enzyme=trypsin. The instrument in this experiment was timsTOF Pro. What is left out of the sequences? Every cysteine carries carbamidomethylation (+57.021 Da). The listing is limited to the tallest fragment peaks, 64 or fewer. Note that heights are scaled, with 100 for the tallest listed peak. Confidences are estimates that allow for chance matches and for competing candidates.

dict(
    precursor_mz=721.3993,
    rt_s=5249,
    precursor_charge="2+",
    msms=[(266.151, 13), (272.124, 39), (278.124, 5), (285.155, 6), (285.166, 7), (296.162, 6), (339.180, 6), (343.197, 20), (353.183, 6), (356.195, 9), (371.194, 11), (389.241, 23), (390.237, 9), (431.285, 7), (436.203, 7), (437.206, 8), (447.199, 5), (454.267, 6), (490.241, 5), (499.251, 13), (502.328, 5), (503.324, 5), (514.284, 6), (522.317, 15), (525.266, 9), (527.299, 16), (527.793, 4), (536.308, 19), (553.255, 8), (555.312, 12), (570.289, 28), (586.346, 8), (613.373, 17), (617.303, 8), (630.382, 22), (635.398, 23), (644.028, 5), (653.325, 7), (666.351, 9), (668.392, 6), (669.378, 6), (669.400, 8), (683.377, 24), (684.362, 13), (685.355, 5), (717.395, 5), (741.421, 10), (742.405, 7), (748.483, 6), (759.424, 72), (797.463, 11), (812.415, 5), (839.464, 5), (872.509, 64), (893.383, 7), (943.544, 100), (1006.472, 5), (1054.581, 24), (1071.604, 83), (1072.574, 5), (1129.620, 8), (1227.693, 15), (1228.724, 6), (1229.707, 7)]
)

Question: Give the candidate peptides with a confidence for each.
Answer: DVGVQAIEQLLEK
Chance of being right: 99%

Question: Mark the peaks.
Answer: 389.241 = y3, 502.328 = y4, 630.382 = y5, 759.424 = y6, 872.509 = y7, 943.544 = y8, 1071.604 = y9, 536.308 = y9++, 1227.693 = y11, 272.124 = b3, 371.194 = b4, 499.251 = b5, 570.289 = b6, 683.377 = b7, 812.415 = b8, 741.421 = y6-H2O, 742.405 = y6-NH3, 1054.581 = y9-NH3, 527.299 = y9-H2O++, 527.793 = y9-NH3++, 353.183 = b4-H2O, 666.351 = b7-NH3, 343.197 = a4, 285.155 = int GVQ, 356.195 = int GVQA